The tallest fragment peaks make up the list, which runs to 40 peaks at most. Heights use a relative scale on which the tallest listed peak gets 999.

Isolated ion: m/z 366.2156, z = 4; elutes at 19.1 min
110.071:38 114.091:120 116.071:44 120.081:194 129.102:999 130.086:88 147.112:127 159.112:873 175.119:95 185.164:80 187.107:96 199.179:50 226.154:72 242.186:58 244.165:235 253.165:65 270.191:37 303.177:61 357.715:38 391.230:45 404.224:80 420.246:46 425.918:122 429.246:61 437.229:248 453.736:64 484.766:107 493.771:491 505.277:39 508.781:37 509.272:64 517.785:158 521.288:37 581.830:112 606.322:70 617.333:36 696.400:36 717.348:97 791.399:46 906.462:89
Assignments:
y1 147.112
y2 244.165
y3 391.230
y4 505.277
y5 606.322
y8 906.462
y8²⁺ 453.736
y9²⁺ 517.785
y10²⁺ 581.830
y11³⁺ 425.918
b2 187.107
y1-H2O 129.102
y1-NH3 130.086
y2-H2O 226.154
y9-H2O²⁺ 508.781
y9-NH3²⁺ 509.272
a2 159.112
int. LK 242.186
int. KKGD 429.246
Imm-F 120.081
Suggested sequence: SVLKKGDKTNFPK
Posterior probability: 0.99
Modifications: none | Elemental formula: C66H112N18O19 | Mass error: -1.2 ppm | Bond coverage: 9 of 12 | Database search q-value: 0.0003 | Organism: Homo sapiens | Observed mass: 1460.833 Da

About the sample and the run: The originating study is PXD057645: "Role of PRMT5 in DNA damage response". The analysed material came from Homo sapiens. Digestion of the proteins employed trypsin. The instrument in this experiment was Orbitrap Exploris 240; ions were fragmented by HCD.